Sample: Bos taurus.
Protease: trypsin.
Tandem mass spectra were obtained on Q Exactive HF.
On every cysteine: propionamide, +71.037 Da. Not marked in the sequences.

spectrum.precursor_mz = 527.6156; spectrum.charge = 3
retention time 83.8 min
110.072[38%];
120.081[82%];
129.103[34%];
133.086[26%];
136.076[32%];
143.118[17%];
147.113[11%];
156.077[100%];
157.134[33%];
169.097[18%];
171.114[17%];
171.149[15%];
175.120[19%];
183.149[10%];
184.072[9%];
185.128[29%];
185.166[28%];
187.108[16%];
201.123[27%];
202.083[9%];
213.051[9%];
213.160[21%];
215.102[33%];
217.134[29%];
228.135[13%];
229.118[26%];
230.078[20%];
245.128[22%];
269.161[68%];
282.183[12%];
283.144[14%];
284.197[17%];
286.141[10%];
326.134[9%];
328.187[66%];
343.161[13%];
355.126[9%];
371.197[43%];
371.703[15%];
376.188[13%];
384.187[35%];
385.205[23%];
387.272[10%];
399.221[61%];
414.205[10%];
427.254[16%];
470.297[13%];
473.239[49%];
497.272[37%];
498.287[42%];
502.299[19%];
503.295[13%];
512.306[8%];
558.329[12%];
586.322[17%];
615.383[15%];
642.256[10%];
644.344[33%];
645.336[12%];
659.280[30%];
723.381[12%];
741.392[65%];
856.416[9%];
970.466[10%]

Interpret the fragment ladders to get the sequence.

For the precursor at m/z 527.6156 in charge state 3+, the neutral mass is 1579.825 Da.

Reading the y ions from the C-terminus, with water plus a proton (19.018) as the start:
y1 156.077: +137.059 = H
y2 269.161: +113.084 = L/I
y3 384.187: +115.026 = D
y4 497.272: +113.085 = L/I
y5 644.344: +147.072 = F
y6 741.392: +97.048 = P
y7 856.416: +115.024 = D
y8 970.466: +114.050 = N
From the last y ion to the intact peptide (MH+): 610.37 = a gap (residues unknown)

b ions, from the N-terminus, starting at a proton (1.007):
b2 215.102: +214.095 = a gap consistent with D + V
b3 328.187: +113.085 = L/I
b4 427.254: +99.067 = V
b5 498.287: +71.033 = A

Joining the ladders at b 498.287 and y 970.466: 113.09 = L/I

Combined: <gap 214.095>LVALNDPFLDLH. These steps give only the mass of each gap. L = Leu or Ile.

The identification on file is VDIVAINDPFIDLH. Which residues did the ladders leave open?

214.095: VD, 214.095 by calculation
Its calculated mass is 1579.825 Da, and the precursor gives 1579.825.

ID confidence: 0.99
Peaks accounted for: y1 at 156.077 | Imm-F at 120.081 | y2 at 269.161 | b3 at 328.187 | y6 at 741.392 | internal DIVA at 399.221 | internal DPFI at 473.239 | y6++ at 371.197 | b5 at 498.287 | Imm-H at 110.072 | y4 at 497.272 | y3 at 384.187 | internal AI-CO at 157.134 | b2 at 215.102 | y5 at 644.344 | internal PF-CO at 217.134 | internal AI at 185.128 | internal IV-CO at 185.166 | internal DI-CO at 201.123 | internal DI at 229.118 | internal PF at 245.128 | internal IV at 213.160 | internal ND at 230.078 | internal PFIDL at 586.322 | internal VA at 171.114 | internal VA-CO at 143.118 | internal IVA at 284.197 | a2 at 187.108 | b4 at 427.254 | internal FID at 376.188 | internal IND at 343.161 | internal IN at 228.135 | a5 at 470.297 | y6-H2O at 723.381 | y8 at 970.466 | internal ND-CO at 202.083 | y7 at 856.416